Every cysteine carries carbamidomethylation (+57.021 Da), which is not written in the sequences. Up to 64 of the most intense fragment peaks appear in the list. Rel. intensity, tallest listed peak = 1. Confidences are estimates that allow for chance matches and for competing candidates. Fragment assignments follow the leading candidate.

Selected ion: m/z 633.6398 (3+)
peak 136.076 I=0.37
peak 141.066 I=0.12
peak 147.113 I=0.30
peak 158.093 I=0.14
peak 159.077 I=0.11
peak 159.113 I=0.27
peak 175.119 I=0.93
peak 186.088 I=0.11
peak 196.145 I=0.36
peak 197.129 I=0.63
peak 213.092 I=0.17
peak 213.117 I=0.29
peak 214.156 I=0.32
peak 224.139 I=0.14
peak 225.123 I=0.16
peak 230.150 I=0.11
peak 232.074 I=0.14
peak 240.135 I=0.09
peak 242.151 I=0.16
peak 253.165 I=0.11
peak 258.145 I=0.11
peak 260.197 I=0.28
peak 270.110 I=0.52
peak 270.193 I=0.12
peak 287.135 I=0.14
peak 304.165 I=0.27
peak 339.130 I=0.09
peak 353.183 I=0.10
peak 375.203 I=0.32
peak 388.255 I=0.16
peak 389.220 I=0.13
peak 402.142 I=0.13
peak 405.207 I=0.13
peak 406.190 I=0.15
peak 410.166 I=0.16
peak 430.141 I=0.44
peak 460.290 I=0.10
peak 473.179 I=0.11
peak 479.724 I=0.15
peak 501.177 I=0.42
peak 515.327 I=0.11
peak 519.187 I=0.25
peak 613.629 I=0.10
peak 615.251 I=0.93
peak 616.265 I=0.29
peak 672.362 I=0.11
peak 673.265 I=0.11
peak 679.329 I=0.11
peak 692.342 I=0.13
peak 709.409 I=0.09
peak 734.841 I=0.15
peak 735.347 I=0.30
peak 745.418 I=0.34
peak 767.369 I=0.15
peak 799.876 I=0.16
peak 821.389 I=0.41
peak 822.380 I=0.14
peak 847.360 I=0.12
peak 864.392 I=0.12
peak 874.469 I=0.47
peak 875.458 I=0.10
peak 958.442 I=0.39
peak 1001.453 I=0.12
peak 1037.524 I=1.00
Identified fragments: nothing assigned
First choice: not identified

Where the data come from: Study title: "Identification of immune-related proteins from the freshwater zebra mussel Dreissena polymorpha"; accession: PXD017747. The sample under study is from Dreissena polymorpha. The protein sample was treated with trypsin for digestion. Spectrometer: Q Exactive HF.